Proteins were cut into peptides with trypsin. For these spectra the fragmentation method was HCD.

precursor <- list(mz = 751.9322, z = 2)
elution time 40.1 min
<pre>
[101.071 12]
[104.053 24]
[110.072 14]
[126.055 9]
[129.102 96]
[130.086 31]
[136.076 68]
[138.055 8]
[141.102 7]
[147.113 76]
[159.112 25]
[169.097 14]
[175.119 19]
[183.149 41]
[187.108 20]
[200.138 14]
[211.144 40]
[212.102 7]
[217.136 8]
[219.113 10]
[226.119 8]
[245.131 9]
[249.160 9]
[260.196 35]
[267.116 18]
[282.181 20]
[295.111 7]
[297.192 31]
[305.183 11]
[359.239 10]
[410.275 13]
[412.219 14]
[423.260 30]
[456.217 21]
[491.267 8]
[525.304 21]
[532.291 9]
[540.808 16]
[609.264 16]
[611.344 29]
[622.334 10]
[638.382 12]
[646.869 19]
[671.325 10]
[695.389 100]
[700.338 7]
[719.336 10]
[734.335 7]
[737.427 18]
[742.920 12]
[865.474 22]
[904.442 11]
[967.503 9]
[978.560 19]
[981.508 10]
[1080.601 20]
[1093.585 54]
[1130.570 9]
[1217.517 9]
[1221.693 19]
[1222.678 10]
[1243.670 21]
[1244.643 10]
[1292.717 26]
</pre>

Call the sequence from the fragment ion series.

With a charge of 2+, the precursor at m/z 751.9322 amounts to 1501.850 Da as a neutral molecule.

The y-ion series, read from the C-terminus, with a start of 19.018 (water plus a proton):
y1 147.113: +128.095 = K
y2 260.196: +113.083 = L/I
y3 423.260: +163.064 = Y
y ion 737.427: +314.167 = tentatively K + W, order unknown
y ion 865.474: +128.047 = Q
y ion 978.560: +113.086 = L/I
y ion 1093.585: +115.025 = D
y ion 1221.693: +128.108 = K
y ion 1292.717: +71.024 = A
Mass difference, last y ion to MH+: 210.14 = tentatively L/I + P, order unknown

b series from the N-terminal end, starting value H+ (1.007):
b2 211.144: +210.137 = tentatively L/I + P, order unknown
b3 282.181: +71.037 = A
b4 410.275: +128.094 = K
b5 525.304: +115.029 = D
b6 638.382: +113.078 = L/I
b ion 1080.601: +442.219 = unidentified residues
b ion 1243.670: +163.069 = Y
What is left from the last b ion to MH+ less water: 241.18 = tentatively K + L/I, order unknown

Partial sequence: <210.137>AKDLQ<314.167>YLK. Mass does not tell L from I, so L stands for either.

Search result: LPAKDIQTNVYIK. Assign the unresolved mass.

LP weighs 210.137, for the gap of 210.137.
TNV weighs 314.159, for the gap of 314.167.
Peptide mass: 1501.850 Da (calculated).

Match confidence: very high
Labelled peaks: 101.071: Imm-Q, 129.102: y1-H2O+, 130.086: y1-NH3+, 136.076: Imm-Y, 141.102: internal PA-CO, 147.113: y1+, 169.097: internal PA, 183.149: a2+, 200.138: internal AK, 211.144: b2+, 260.196: y2+, 282.181: b3+, 297.192: internal PAK, 410.275: b4+, 412.219: internal PAKD, 423.260: y3+, 491.267: b9++, 525.304: b5+, 532.291: b10-NH3++, 540.808: b10++, 611.344: y10++, 622.334: b11++, 638.382: b6+, 646.869: y11++, 695.389: y12++, 737.427: y6+, 742.920: parent-H2O++, 865.474: y7+, 978.560: y8+, 1080.601: b10+, 1093.585: y9+, 1221.693: y10+, 1243.670: b11+, 1292.717: y11+